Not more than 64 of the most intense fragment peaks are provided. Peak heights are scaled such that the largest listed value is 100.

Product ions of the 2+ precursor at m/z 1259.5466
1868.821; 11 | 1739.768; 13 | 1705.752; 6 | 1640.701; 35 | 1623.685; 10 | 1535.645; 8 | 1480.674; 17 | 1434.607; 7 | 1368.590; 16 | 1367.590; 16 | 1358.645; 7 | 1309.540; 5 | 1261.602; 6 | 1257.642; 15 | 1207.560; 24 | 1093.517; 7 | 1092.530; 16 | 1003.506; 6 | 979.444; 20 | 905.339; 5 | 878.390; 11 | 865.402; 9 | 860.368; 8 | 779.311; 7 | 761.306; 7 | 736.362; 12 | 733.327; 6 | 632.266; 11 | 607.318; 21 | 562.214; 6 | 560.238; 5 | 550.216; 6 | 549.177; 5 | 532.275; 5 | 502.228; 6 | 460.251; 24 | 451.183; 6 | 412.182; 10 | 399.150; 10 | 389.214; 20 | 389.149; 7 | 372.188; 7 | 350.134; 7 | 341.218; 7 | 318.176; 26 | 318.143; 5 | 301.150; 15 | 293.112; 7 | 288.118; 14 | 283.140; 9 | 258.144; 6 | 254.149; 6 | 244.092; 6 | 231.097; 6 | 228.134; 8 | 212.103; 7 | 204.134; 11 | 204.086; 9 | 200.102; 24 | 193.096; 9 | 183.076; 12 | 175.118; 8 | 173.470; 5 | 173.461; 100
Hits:
- AQTEGYEVC[+57.0215]LC[+57.0215]DINEEFAANGK [99%]
Mods: carbamidomethylation on C9 and carbamidomethylation on C11
Chemical formula: C105H160N28O40S2
Theoretical neutral mass: 2517.0788 Da
Matched intensity: 64%
Backbone bonds with an ion: 17 of 21
Neutral mass: 2517.079 Da
Order not shown by the fragments: A1-Q2, E4-Y6, G21-K22
Fragment matches:
- 183.076: b2-NH3
- 200.102: b2
- 204.134: y2
- 228.134: int IN
- 231.097: int TE
- 244.092: int NE
- 283.140: b3-H2O
- 288.118: int TEG
- 293.112: int YE
- 301.150: b3
- 318.176: y3
- 350.134: int EGY
- 372.188: y4-NH3
- 389.149: int EVC[+57.0215]
- 389.214: y4
- 412.182: b4-H2O
- 451.183: int TEGY
- 460.251: y5
- 549.177: int C[+57.0215]LC[+57.0215]D
- 607.318: y6
- 632.266: b6-H2O
- 736.362: y7
- 761.306: b7-H2O
- 779.311: b7
- 860.368: b8-H2O
- 865.402: y8
- 878.390: b8
- 979.444: y9
- 1092.530: y10
- 1207.560: y11
- 1367.590: y12
- 1368.590: y12 isotope
- 1480.674: y13
- 1623.685: y14-NH3
- 1640.701: y14
- 1739.768: y15
- 1868.821: y16

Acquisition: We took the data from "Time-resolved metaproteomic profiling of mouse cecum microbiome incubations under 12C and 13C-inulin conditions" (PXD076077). Digested with trypsin. The measurements used Orbitrap Fusion as the mass spectrometer and HCD for fragmentation.